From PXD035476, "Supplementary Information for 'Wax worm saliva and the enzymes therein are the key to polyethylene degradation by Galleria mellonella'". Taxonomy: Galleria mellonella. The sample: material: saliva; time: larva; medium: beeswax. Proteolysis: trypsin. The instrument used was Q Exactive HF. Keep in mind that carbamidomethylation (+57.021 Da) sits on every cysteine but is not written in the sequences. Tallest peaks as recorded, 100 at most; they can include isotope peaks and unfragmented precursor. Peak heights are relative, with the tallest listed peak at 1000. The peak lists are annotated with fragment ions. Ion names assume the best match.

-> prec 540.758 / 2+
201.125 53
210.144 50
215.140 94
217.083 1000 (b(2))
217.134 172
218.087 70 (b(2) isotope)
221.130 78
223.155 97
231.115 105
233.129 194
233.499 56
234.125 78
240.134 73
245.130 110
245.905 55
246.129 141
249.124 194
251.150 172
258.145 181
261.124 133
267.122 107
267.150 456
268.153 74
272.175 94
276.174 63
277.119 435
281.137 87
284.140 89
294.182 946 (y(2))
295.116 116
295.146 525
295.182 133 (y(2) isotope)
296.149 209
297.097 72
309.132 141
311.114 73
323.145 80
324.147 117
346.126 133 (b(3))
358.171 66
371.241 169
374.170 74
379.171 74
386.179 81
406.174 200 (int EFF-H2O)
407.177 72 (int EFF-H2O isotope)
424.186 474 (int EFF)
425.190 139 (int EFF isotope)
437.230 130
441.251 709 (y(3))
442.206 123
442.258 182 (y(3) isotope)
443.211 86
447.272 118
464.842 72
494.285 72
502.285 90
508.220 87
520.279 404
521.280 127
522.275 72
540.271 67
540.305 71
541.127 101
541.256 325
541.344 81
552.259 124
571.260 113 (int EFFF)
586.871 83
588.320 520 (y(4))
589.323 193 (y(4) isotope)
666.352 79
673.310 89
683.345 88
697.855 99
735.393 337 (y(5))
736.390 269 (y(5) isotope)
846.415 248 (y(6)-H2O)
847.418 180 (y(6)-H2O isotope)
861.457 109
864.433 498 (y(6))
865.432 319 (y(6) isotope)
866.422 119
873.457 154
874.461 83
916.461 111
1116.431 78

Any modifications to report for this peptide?
No modifications to list.

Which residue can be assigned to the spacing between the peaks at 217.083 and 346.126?
A residue mass of 129.043, that of glutamate (E), matches the observed gap of 129.043.

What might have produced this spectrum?
SEEFFFFK (prob. 99%)

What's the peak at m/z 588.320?
m/z 588.320 is assigned as y(4), that is, the last 4 residues (FFFK), charge 1+.